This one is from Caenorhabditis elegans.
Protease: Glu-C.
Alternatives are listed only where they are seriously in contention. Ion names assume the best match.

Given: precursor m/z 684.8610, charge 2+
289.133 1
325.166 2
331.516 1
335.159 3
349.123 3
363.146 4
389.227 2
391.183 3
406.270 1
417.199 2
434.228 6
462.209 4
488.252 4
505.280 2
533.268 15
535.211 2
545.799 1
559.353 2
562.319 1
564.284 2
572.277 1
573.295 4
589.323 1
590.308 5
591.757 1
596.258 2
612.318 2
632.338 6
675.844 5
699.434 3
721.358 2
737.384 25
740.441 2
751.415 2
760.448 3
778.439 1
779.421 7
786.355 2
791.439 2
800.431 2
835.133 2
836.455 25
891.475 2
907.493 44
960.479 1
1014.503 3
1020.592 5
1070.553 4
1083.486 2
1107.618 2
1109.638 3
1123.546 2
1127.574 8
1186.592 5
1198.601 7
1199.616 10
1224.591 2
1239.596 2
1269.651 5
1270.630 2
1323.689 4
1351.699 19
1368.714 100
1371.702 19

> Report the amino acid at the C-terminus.
Glutamate (E)

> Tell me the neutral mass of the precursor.
That works out to 1367.707 Da: (m/z − 1.00728) × 2.

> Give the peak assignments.
| m/z | ion |
|---|---|
| 505.28 | a6 |
| 533.27 | b6 |
| 545.80 | b11-NH3++ |
| 564.28 | y10++ |
| 573.30 | y5-NH3 |
| 590.31 | y5 |
| 632.34 | b7 |
| 675.84 | p-H2O++ |
| 737.38 | y6 |
| 751.42 | a8 |
| 779.42 | b8 |
| 836.46 | y7 |
| 907.49 | b9 |
| 1020.59 | b10 |
| 1070.55 | y9 |
| 1107.62 | b11 |
| 1127.57 | y10 |
| 1198.60 | y11 |
| 1269.65 | y12 |
| 1368.71 | p |

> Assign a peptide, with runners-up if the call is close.
VAAGYAVFKLSNE (very high, 99%)

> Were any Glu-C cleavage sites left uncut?
No missed cleavages.

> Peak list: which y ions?
y5, y6, y7, y9, y10, y11 and y12.

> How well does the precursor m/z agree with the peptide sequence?
Taking 684.8615 as the calculated m/z, the error equals -0.8 ppm.

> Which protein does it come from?
Nop domain-containing protein (nol-58, O45012), residues 7 to 19.